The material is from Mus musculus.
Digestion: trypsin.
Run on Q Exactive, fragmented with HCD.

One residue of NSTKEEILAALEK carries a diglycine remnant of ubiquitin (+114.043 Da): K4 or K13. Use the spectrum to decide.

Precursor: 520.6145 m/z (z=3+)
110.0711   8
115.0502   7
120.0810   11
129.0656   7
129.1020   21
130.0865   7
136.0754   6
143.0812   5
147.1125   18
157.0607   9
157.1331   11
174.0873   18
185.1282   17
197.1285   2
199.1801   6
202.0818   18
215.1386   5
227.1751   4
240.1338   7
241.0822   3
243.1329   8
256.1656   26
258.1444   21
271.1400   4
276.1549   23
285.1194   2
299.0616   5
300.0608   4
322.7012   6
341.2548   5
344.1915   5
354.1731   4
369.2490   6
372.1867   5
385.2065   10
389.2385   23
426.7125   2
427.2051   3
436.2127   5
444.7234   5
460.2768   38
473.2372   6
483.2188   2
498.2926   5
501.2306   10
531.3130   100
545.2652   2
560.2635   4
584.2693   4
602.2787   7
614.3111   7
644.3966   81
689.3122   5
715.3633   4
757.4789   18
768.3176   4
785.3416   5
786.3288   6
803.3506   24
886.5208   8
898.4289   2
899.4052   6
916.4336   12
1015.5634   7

The ions y4 at 460.2768, y5 at 531.3130 and y6 at 644.3966 fit K4 and not K13. site: K4 | peptide: NSTK(+114.04)EEILAALEK.

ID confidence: 99%
Annotated peaks: 129.1020: y1-H2O; 130.0865: y1-NH3; 143.0812: int. AA; 147.1125: y1; 157.1331: int. LA-CO; 174.0873: a2; 185.1282: int. LA; 199.1801: int. IL-CO; 202.0818: b2; 215.1386: int. EI-CO; 227.1751: int. IL; 243.1329: int. EI; 256.1656: int. LAA; 258.1444: y2-H2O; 276.1549: y2; 285.1194: b3-H2O; 322.7012: y6^2; 344.1915: int. TK(+114.04); 354.1731: int. K(+114.04)E-H2O; 369.2490: int. ILAA; 372.1867: int. K(+114.04)E; 385.2065: int. AALE; 389.2385: y3; 460.2768: y4; 473.2372: int. TK(+114.04)E; 483.2188: int. K(+114.04)EE-H2O; 501.2306: int. K(+114.04)EE; 531.3130: y5; 545.2652: b4; 560.2635: int. STK(+114.04)E; 602.2787: int. TK(+114.04)EE; 614.3111: int. K(+114.04)EEI; 644.3966: y6; 757.4789: y7; 785.3416: b6-H2O; 786.3288: b6-NH3; 803.3506: b6; 886.5208: y8; 898.4289: b7-H2O; 899.4052: b7-NH3; 916.4336: b7; 1015.5634: y9